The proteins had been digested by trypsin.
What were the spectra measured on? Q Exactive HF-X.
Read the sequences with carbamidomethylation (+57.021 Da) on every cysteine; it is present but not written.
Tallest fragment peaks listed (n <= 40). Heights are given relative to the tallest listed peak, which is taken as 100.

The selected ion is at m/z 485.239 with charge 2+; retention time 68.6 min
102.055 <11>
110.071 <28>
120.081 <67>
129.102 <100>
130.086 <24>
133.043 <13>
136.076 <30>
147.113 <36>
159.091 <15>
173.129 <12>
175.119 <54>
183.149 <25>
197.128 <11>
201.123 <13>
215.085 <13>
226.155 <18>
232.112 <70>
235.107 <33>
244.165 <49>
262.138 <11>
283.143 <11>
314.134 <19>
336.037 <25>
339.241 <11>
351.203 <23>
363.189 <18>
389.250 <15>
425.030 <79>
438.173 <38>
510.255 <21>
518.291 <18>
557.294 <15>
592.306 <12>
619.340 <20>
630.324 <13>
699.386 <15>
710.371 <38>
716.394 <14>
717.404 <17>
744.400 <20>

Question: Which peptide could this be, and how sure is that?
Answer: CVSIFTDK
Match probability: 0.99

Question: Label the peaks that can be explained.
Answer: 129.102 -> y1-H2O+, 232.112 -> a2+, 120.081 -> immonium F, 710.371 -> y6+, 147.113 -> y1+, 130.086 -> y1-NH3+, 510.255 -> y4+, 363.189 -> y3+, 133.043 -> a1+, 262.138 -> y2+
Probably mixed in: EGPIKPLPTEITR [z=3] - 175.119 -> y1+, 389.250 -> y3+, 518.291 -> y4+, 619.340 -> y5+, 716.394 -> y6+